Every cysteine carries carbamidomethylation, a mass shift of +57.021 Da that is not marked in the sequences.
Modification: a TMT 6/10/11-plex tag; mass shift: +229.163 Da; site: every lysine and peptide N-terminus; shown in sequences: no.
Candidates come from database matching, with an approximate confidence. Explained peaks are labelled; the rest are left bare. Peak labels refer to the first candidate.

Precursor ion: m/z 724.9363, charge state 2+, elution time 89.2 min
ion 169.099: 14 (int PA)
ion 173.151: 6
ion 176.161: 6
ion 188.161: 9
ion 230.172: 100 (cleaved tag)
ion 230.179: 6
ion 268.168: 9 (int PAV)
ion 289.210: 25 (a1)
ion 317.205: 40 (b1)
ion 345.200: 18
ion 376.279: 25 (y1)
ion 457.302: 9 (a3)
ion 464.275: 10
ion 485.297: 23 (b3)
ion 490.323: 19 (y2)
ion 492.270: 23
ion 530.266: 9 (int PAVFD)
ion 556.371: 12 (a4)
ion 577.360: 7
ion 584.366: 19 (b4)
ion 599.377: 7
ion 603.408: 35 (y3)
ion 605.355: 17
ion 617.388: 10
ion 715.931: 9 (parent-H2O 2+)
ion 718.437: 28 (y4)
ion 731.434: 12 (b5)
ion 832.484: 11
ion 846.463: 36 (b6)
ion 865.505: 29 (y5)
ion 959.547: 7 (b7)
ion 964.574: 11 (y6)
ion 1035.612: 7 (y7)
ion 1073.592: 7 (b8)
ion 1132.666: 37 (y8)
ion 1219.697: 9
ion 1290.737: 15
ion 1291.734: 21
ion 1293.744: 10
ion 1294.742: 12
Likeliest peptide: SPAVFDLNK
Certainty: 99%
Modifications: only the fixed ones | Calculated monoisotopic mass: 1447.8441 Da | Precursor error: +9.6 ppm | Matched intensity: 73% | Backbone bonds with an ion: 8 of 8 | Protein: Glutamate--tRNA ligase (gltX, Q250Q8) | Taxon: Desulfitobacterium hafniense

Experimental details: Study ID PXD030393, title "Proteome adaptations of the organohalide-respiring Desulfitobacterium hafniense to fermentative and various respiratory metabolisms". The material is from Desulfitobacterium hafniense DCB-2. Sample details: strain: DCB-2; material: cells; extract: OFF-Gel peptide fraction; fraction: 06. Peptides were generated by digestion with trypsin. The fragmentation method was HCD, and the measurements were made on Orbitrap Fusion Lumos.